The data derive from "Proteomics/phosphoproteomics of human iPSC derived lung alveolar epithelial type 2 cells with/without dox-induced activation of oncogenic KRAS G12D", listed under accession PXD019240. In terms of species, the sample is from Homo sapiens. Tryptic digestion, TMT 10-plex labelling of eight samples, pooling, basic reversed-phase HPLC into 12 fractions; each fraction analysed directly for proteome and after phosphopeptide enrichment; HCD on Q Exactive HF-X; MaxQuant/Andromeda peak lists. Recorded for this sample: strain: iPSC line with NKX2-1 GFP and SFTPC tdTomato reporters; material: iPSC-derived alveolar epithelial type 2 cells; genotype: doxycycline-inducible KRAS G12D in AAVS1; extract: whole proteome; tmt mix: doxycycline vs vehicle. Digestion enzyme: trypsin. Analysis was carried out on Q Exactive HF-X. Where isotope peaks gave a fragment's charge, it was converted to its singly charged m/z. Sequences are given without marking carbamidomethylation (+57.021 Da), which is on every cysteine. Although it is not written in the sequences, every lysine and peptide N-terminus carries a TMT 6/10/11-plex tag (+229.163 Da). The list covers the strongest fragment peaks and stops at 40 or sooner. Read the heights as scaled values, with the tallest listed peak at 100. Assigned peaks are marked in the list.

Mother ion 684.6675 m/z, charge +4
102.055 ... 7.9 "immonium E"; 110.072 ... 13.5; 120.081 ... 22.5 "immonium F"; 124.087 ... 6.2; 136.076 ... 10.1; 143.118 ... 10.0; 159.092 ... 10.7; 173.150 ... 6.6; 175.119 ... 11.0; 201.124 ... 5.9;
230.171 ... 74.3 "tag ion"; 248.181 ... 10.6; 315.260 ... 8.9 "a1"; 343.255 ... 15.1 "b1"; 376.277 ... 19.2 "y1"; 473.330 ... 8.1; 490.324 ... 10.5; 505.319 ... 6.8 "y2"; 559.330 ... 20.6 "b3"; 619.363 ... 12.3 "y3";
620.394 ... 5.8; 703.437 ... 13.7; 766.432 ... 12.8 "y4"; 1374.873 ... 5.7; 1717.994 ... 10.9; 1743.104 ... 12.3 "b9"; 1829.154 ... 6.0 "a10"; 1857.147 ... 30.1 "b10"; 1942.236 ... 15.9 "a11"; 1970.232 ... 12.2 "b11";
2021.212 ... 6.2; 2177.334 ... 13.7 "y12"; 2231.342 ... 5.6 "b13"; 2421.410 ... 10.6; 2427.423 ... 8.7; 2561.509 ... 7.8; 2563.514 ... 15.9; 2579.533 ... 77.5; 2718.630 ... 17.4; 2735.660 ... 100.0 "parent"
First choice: ITDLKQKVENLFNEK
Assignment confidence: 99%
Mass error: +0.2 ppm
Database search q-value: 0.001
Protein: General transcription factor II-I (GTF2I, P78347)
Location: 730-744
Taxon: Homo sapiens
Measured neutral mass: 2734.641 Da